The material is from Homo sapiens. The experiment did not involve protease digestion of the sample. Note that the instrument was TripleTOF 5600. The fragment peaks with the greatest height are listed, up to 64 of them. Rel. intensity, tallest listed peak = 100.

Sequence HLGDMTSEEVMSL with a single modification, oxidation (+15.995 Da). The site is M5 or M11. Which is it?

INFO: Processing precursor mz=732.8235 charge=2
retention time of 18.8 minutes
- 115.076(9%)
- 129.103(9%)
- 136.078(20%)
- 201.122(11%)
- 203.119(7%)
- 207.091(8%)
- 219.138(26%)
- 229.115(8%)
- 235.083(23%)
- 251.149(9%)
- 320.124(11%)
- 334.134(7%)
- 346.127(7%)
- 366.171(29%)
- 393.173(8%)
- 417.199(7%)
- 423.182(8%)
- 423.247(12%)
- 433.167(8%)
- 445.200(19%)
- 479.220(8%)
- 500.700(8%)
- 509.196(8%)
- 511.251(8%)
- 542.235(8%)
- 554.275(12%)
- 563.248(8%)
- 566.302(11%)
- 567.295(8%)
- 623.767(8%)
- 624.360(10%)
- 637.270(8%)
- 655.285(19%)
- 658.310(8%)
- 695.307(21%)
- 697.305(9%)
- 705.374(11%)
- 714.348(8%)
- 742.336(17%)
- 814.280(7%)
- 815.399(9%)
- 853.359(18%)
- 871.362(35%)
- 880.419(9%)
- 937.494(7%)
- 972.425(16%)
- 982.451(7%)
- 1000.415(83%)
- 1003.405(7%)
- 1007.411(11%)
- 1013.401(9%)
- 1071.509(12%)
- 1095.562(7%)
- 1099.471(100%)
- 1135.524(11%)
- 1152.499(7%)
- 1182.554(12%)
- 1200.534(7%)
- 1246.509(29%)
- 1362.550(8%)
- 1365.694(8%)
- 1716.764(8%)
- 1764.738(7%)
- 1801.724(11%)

ion(s): b(8) at 871.362, b(9) at 1000.415 and b(10) at 1099.471 | fits: M11 | does not fit: M5. Modified at M11: HLGDMTSEEVM[+15.9949]SL.

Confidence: 0.99
Matched peaks:
201.122,y(2)-H2O
219.138,y(2)
229.115,internal EV
251.149,b(2)
320.124,internal MTS
346.127,internal SEE
366.171,y(3)
423.182,b(4)
445.200,internal SEEV
500.700,b(9)^2
623.767,b(11)^2
637.270,b(6)-H2O
655.285,b(6)
742.336,b(7)
853.359,b(8)-H2O
871.362,b(8)
1000.415,b(9)
1099.471,b(10)
1246.509,b(11)